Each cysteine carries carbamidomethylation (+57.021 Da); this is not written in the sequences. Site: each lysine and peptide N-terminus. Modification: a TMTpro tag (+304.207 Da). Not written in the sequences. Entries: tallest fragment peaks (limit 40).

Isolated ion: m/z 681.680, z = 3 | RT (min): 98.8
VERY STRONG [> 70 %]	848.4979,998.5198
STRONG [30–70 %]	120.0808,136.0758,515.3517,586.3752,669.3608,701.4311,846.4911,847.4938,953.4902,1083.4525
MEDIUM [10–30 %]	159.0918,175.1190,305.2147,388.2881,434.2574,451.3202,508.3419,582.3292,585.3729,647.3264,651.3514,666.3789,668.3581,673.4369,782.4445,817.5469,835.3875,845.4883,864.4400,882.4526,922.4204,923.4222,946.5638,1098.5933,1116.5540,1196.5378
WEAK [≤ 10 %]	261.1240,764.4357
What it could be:
#1 PLWFICSGMGTQWR: 0.99
Theoretical neutral mass: 2042.0191 Da | Protein match: Fatty acid synthase (Fasn, P12785) | Position in protein: 491-504 | Species: Rattus norvegicus | Precursor neutral mass: 2042.018 Da
Labelled peaks: 175.1190 = y1+; 647.3264 = y5+; 835.3875 = y7+; 922.4204 = y8+; 515.3517 = b2+; 701.4311 = b3+; 848.4979 = b4+; 673.4369 = a3+; 120.0808 = Imm-F; 159.0918 = Imm-W; 305.2147 = cleaved tag

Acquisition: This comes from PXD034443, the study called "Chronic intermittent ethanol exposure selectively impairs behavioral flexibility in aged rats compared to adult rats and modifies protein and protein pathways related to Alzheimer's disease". The material is from Rattus norvegicus. Sample conditions: material: hippocampus; time: young adult (8 weeks old at start); tmt mix: ethanol gavage and water gavage rats; fraction: 10. The protein sample was treated with trypsin for digestion. Analysis was carried out on Q Exactive HF.